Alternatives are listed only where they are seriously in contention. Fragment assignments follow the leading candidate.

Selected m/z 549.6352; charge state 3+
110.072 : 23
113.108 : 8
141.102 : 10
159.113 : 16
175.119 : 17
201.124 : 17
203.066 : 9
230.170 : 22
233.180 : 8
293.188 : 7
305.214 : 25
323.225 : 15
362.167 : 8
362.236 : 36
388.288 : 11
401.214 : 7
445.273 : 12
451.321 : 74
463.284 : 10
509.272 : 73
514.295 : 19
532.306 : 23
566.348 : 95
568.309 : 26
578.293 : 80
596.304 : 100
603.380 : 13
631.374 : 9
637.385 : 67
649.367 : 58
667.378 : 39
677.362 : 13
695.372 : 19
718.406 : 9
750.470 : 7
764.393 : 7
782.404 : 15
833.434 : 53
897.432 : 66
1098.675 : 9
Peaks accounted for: 203.066 is int(SD) | 305.214 is cleaved tag | 362.236 is b1 | 445.273 is b2-CH4SO | 451.321 is y1 | 509.272 is b2 | 532.306 is b3-CH4SO | 566.348 is y2 | 568.309 is a3 | 578.293 is b3-H2O | 596.304 is b3 | 631.374 is b4-CH4SO | 637.385 is y3 | 667.378 is a4 | 677.362 is b4-H2O | 695.372 is b4 | 718.406 is b5-CH4SO | 750.470 is y4 | 764.393 is b5-H2O | 782.404 is b5 | 833.434 is b6-CH4SO | 897.432 is b6
Top hit: [+304.2071]-GM[+15.9949]SVSDLADK[+304.2071] (confident, 99%)
Monoisotopic mass: 1645.8842 Da; Precursor mass error: -0.3 ppm; Bond coverage: 9 of 9; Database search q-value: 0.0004; Protein's organism: Homo sapiens

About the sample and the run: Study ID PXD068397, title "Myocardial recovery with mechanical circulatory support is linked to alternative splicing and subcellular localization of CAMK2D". organism=Homo sapiens. Cleavage enzyme: trypsin. Recorded on Q Exactive HF-X. Note that fragments of known charge are reported as if singly charged.